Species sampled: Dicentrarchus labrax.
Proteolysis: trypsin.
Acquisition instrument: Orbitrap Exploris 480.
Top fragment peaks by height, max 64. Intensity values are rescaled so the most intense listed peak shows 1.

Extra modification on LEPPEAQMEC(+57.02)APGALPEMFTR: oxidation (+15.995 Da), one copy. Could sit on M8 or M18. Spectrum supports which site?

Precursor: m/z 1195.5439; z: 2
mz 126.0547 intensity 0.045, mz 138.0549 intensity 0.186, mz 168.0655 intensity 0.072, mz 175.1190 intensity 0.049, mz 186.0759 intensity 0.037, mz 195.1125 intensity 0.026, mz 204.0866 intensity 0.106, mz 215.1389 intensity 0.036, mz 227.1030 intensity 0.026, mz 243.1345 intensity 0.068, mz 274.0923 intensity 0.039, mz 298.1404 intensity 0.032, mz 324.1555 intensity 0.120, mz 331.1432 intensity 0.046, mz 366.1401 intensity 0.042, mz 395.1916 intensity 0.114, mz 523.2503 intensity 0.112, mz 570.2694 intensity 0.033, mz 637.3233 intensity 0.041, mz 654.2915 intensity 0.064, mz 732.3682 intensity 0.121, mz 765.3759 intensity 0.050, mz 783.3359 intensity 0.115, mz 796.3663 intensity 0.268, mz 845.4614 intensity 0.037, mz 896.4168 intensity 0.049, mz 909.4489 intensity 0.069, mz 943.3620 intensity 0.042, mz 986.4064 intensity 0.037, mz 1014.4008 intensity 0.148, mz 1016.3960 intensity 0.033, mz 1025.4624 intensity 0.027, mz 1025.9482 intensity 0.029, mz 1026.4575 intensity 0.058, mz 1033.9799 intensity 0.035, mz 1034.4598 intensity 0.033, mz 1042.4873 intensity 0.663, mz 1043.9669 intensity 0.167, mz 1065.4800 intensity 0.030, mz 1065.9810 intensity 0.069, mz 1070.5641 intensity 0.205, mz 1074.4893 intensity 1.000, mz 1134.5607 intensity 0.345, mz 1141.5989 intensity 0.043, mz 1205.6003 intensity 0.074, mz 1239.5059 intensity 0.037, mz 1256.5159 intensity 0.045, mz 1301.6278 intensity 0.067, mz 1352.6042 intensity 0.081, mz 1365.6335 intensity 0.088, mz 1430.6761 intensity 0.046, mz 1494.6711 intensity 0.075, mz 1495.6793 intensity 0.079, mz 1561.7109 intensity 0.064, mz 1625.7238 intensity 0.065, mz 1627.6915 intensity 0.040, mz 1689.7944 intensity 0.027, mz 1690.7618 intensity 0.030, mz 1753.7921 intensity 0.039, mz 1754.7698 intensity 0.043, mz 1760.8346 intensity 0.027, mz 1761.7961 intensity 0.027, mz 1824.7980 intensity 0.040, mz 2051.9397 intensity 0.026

Looking at y6 at 796.3663, y10 at 1134.5607 and y12 at 1365.6335, the match is with M18, not with M8. With the modification at M18, the peptide reads LEPPEAQMEC(+57.02)APGALPEM(+15.99)FTR.

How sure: very strong, 99%
Fragment ions:
y1: 175.1190
y4: 570.2694
y6: 796.3663
y7: 909.4489
y10: 1134.5607
y11: 1205.6003
y12: 1365.6335
y13: 1494.6711
y14: 1625.7238
y15: 1753.7921
y16: 1824.7980
y18(2+): 1025.9482
y19(2+): 1074.4893
b2: 243.1345
b6: 637.3233
b7: 765.3759
b8: 896.4168
b9: 1025.4624
b11: 1256.5159
y6-CH4SO: 732.3682
y10-CH4SO: 1070.5641
y11-CH4SO: 1141.5989
y12-CH4SO: 1301.6278
y13-CH4SO: 1430.6761
y14-CH4SO: 1561.7109
y19-CH4SO(2+): 1042.4873
y19-H2O(2+): 1065.4800
y19-NH3(2+): 1065.9810
b11-NH3: 1239.5059
a2: 215.1389
internal-PP: 195.1125
internal-EP: 227.1030
internal-PEA: 298.1404
internal-EPP: 324.1555
internal-AQM: 331.1432
internal-PPEA: 395.1916
internal-PPEAQ: 523.2503
internal-PPEAQM: 654.2915
y18(2+) iso1: 1026.4575
y13 iso1: 1495.6793